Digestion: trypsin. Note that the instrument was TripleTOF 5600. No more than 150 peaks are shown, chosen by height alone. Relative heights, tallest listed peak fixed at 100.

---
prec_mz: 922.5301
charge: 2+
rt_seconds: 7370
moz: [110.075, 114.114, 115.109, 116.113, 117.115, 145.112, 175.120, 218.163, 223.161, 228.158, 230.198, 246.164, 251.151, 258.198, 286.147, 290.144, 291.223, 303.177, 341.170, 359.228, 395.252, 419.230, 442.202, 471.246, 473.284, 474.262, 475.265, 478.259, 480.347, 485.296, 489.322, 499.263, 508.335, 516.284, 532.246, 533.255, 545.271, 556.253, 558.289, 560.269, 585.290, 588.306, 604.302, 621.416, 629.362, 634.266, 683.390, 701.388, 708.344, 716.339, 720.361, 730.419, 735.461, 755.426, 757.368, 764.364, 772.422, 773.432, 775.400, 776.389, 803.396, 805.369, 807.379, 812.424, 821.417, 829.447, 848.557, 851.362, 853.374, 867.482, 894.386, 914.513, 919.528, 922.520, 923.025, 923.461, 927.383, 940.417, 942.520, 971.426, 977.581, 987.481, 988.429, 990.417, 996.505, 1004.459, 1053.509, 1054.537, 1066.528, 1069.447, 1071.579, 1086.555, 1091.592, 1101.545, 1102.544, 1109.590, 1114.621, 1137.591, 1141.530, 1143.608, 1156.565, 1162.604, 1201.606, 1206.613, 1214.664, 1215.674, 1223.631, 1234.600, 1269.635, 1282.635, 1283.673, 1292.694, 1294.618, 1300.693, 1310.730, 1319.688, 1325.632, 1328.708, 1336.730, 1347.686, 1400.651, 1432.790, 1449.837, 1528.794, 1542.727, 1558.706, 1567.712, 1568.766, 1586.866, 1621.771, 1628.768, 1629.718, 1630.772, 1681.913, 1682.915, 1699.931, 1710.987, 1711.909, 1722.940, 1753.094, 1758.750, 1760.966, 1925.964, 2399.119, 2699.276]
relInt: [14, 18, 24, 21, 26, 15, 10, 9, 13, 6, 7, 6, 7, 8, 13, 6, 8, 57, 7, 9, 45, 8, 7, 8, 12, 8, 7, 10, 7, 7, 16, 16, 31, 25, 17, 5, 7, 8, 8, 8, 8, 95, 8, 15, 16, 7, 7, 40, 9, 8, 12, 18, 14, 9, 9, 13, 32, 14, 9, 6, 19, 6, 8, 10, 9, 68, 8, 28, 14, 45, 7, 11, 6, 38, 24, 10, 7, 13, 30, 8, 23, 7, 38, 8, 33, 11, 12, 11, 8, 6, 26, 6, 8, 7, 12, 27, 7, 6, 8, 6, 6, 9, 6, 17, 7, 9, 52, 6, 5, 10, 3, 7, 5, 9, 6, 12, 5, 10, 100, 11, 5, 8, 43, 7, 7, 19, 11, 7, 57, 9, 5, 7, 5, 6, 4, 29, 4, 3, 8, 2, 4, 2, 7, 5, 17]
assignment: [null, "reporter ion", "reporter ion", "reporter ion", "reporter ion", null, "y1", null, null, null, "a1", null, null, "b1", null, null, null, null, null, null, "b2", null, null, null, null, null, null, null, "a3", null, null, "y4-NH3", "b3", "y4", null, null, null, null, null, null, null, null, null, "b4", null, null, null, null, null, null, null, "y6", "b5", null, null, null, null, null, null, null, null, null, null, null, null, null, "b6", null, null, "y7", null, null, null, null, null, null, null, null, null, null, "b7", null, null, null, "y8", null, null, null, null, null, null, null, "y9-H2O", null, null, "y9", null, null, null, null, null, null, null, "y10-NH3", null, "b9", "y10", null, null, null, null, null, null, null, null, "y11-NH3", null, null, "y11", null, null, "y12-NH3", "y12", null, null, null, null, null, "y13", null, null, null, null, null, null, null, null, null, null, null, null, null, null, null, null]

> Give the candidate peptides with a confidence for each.
[iTRAQ4plex]-IHIINLEHTLPMLR (very strong, 99%)